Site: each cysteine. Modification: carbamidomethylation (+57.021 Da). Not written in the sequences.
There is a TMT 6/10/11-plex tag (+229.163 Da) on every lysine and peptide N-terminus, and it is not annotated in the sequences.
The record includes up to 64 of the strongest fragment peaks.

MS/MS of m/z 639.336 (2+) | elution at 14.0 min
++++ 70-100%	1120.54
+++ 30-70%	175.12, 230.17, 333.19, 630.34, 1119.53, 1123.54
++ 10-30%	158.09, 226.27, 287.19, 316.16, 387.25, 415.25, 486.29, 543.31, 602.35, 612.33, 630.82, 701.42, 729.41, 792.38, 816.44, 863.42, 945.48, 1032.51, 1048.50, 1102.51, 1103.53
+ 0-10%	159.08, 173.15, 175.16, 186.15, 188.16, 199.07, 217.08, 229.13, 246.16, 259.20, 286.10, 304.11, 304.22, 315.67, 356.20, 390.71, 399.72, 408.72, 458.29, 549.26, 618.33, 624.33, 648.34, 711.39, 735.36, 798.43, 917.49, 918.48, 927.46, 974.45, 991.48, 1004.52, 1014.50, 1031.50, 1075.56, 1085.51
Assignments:
158.09: y1-NH3
159.08: int SA
175.12: y1
199.07: int SE-H2O
217.08: int SE
229.13: y2-NH3
230.17: whole tag
246.16: y2
259.20: a1
286.10: int SES-H2O
287.19: b1
304.11: int SES
316.16: y3-NH3
333.19: y3
387.25: a2
415.25: b2
458.29: a3
486.29: b3
543.31: b4
549.26: y5
602.35: a5
612.33: b5-H2O
630.34: b5
630.82: p-NH3²⁺
701.42: a6
711.39: b6-H2O
729.41: b6
735.36: y7
792.38: y8
798.43: b7-H2O
816.44: b7
863.42: y9
917.49: a8
945.48: b8
974.45: y10-NH3
991.48: y10
1004.52: a9
1014.50: b9-H2O
1032.51: b9
Best hit: GQAGSVSESAR
Estimated probability: 0.99
Mods: only the fixed ones
Intensity explained: 66%
Cleavages seen: 10 of 10
Protein: Frizzled-6 (FZD6, O60353)
Residues: 637-647
Order not fixed by the main ion series: none

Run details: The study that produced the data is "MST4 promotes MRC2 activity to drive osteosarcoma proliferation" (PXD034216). Organism of origin: Homo sapiens. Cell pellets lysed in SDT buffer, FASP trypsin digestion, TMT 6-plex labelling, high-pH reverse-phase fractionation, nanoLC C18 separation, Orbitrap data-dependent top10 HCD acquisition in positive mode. Sample conditions: strain: SaOS-2; material: osteosarcoma cells; tmt mix: MST4 overexpression and empty vector control, three replicates each. The sample was digested using trypsin. Recorded with HCD fragmentation (instrument: Orbitrap Fusion).